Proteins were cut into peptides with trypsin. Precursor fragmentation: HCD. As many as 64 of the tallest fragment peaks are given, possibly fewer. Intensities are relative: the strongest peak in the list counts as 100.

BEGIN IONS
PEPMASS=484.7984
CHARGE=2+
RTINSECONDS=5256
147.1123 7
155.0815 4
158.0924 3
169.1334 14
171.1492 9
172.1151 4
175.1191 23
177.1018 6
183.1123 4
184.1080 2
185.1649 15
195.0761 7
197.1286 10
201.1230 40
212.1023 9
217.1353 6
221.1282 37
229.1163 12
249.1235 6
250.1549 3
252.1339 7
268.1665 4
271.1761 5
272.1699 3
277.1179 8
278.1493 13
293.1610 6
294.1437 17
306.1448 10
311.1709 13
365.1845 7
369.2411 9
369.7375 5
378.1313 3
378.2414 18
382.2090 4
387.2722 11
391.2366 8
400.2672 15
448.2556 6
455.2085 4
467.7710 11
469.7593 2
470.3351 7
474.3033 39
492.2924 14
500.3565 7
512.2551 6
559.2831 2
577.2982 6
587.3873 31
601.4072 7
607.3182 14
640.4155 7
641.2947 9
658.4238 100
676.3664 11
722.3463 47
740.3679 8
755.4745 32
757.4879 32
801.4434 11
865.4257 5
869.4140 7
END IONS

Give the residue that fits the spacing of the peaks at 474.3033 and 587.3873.
It works out to 113.0840, which fits leucine or isoleucine (L/I) (residue mass 113.0841).

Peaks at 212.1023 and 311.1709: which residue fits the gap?
Subtraction gives 99.0686, which matches the residue mass of valine (V) (99.0684).

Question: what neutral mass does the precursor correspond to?
967.582 Da = 2 × (m/z − 1.00728).

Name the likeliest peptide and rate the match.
{"NPVALSVLR": "99%"}

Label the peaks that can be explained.
658.4238 y6, 474.3033 y4, 757.4879 y7, 587.3873 y5, 175.1191 y1, 294.1437 b3-NH3, 311.1709 b3, 387.2722 y3, 212.1023 b2, 195.0761 b2-NH3, 365.1845 b4-NH3, 640.4155 y6-H2O, 293.1610 b3-H2O, 271.1761 y2-NH3, 382.2090 b4, 268.1665 PVA internal, 158.0924 y1-NH3, 184.1080 a2

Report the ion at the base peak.
mz=658.4238; ion=y6; description=the last 6 residues (ALSVLR), charge 1+

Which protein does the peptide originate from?
Hypothetical zinc metalloprotease (Bd3787, Q6MGY2, Bdellovibrio bacteriovorus), residues 369 to 377.

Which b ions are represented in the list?
b2, b3 and b4.